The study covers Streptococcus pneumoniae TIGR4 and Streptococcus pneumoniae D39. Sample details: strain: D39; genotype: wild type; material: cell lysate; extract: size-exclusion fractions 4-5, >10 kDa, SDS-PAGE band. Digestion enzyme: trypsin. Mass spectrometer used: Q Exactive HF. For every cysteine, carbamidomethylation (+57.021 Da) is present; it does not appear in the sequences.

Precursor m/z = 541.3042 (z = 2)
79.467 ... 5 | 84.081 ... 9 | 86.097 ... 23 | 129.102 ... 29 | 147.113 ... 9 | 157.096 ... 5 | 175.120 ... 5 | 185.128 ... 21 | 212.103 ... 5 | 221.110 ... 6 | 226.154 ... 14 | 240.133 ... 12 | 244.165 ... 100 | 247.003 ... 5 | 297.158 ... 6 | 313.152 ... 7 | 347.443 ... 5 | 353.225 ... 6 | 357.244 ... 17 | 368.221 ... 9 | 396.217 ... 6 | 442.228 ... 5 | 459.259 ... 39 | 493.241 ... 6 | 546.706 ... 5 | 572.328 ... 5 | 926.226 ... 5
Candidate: [Gln->pyro-Glu]-QKGVNIPNTK (prob. 0.99)
Molecular formula: C47H80N14O15
Monoisotopic mass: 1080.5928 Da
Mass error: +1.0 ppm
Share of listed intensity explained: 41%
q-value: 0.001
Stretches of unproven order: Q1-K2, N5-I6, P7-T9
Fragment assignments: 84.081 imm(K-NH3); 86.097 imm(L/I); 129.102 y1-H2O; 147.113 y1; 240.133 b2; 297.158 b3; 313.152 internal PNT; 396.217 b4; 442.228 y4-NH3; 459.259 y4; 493.241 b5-NH3